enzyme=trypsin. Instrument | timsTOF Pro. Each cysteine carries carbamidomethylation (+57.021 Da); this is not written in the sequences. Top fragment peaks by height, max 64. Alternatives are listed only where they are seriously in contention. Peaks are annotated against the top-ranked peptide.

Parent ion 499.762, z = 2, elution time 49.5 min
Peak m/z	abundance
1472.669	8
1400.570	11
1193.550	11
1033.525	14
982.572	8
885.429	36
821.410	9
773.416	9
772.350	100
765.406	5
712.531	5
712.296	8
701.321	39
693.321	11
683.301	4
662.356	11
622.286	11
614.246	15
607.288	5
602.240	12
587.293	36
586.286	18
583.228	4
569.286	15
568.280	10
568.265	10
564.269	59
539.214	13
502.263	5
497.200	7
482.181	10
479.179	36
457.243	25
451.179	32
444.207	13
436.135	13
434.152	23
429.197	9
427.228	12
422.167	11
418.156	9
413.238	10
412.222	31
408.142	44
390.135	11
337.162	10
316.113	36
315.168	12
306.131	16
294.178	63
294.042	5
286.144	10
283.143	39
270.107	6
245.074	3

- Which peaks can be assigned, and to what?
  294.178 y2, 457.243 y3, 586.286 y4, 772.350 y6, 885.429 y7, 413.238 b4, 568.280 y4-18, 683.301 y5-18, 316.113 int(ADE), 408.142 int(DEY), 429.197 int(IADE), 479.179 int(ADEY)

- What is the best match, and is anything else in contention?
  LIADEYFK - 99%